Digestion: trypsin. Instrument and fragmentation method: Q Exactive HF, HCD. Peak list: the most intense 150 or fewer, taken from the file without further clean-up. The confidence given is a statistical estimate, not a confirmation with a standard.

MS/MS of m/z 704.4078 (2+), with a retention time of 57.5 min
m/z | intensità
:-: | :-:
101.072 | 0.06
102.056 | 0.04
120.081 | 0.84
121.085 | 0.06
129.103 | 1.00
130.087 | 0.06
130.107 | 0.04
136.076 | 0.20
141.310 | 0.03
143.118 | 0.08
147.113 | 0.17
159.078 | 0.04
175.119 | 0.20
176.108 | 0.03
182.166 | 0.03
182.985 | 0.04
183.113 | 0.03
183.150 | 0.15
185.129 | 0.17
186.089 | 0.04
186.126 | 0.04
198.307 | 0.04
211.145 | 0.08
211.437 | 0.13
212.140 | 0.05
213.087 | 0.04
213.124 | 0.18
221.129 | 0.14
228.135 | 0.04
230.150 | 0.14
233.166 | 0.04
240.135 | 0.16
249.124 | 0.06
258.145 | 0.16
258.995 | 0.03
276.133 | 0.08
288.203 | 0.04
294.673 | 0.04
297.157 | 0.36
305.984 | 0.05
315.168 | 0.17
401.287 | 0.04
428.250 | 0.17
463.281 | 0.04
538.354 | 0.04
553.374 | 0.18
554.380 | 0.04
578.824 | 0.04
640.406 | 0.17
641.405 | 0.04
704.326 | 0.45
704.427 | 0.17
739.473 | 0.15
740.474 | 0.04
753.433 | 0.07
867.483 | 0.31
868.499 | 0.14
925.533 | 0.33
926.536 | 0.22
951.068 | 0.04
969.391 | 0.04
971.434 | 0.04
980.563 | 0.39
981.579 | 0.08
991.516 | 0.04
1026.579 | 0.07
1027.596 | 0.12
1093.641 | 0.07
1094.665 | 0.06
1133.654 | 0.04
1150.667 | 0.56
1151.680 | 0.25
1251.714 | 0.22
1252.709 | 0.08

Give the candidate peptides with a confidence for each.
[Carbamidomethyl]-VTGLINNTHLIR
How sure: 0.85

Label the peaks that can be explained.
129.103: a(1) | 130.107: a(1) M+1 | 159.078: int. TG | 175.119: y(1) | 228.135: int. IN | 230.150: a(2) | 240.135: b(2)-H2O | 258.145: b(2) | 288.203: y(2) | 297.157: b(3)-H2O | 315.168: b(3) | 401.287: y(3) | 428.250: b(4) | 538.354: y(4) | 753.433: y(6) | 867.483: y(7) | 980.563: y(8) | 1093.641: y(9) | 1133.654: y(10)-NH3 | 1150.667: y(10) | 1151.680: y(10) M+1 | 1251.714: y(11) | 1252.709: y(11) M+1

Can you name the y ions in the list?
y1, y2, y3, y4, y6, y7, y8, y9, y10 and y11.

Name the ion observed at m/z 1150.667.
Ion y(10) is the peak at m/z 1150.667: the last 10 residues (GLINNTHLIR), charge 1+.

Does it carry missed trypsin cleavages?
Count: 0.